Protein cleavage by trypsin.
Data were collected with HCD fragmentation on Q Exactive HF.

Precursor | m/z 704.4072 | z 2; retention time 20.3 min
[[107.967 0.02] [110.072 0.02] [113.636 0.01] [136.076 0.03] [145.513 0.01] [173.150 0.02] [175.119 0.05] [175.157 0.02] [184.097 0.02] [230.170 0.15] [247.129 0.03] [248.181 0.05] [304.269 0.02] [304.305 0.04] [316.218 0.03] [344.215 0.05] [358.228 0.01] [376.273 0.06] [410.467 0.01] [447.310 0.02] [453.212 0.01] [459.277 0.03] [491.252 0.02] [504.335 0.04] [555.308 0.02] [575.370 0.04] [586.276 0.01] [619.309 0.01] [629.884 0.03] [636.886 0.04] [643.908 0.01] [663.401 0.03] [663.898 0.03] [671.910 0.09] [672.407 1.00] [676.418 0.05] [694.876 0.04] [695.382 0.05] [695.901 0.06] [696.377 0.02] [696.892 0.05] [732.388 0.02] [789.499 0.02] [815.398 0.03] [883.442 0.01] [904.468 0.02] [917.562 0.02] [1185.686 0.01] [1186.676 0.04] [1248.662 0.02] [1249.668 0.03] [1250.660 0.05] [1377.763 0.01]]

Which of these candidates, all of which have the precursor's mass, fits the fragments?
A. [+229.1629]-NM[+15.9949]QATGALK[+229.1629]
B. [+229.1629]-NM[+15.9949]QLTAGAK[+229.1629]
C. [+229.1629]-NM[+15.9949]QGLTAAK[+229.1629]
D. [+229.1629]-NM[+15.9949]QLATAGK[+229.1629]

Option: B; peptide: [+229.1629]-NM[+15.9949]QLTAGAK[+229.1629].

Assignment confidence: 99%
Peak assignments: 230.170 = whole tag, 316.218 = a(1), 344.215 = b(1), 376.273 = y(1), 447.310 = y(2), 459.277 = y(7)^2, 491.252 = b(2), 504.335 = y(3), 555.308 = b(3)-CH4SO, 575.370 = y(4), 619.309 = b(3), 672.407 = prec-CH4SO^2, 676.418 = y(5), 695.901 = prec-NH3^2, 732.388 = b(4), 789.499 = y(6), 904.468 = b(6), 917.562 = y(7)